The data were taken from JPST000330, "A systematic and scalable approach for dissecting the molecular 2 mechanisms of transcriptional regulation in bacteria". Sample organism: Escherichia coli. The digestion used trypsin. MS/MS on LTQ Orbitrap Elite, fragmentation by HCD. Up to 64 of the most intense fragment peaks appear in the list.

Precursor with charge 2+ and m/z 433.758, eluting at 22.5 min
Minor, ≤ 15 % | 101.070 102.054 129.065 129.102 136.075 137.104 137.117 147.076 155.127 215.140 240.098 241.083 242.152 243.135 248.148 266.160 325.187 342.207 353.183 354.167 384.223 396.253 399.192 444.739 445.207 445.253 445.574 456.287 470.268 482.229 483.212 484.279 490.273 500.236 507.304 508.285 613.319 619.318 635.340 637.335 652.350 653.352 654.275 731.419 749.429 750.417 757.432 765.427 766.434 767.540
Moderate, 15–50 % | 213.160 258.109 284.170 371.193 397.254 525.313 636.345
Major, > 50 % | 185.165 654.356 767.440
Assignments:
y1 +K(+8.01) 155.127
y2 +E 284.170
y3 +I 397.254
y4 +Q 525.313
y5 +E 654.356
y6 +L 767.440
y6++ 384.223
b2 +VL 213.160
b3 +E 342.207
y1-H2O 137.117
y2-H2O 266.160
y4-H2O 507.304
y4-NH3 508.285
y5-H2O 636.345
y5-NH3 637.335
y6-H2O 749.429
y6-NH3 750.417
a2 185.165
internal LE-CO 215.140
internal EQ-H2O 240.098
internal QI 242.152
internal LE 243.135
internal EQ 258.109
internal LEQ-H2O 353.183
internal LEQ 371.193
internal LEQI 484.279
internal EQIE 500.236
Imm-Q 101.070
Imm-E 102.054
Best match: VLEQIEK(+8.01) (99%)
Elemental formula: C32[13C]6H67N7[15N]2O13
Share of listed intensity explained: 88%
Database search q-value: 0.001
Source protein: Acetolactate synthase isozyme 3 small subunit (ilvH, P00894)
Organism: Escherichia coli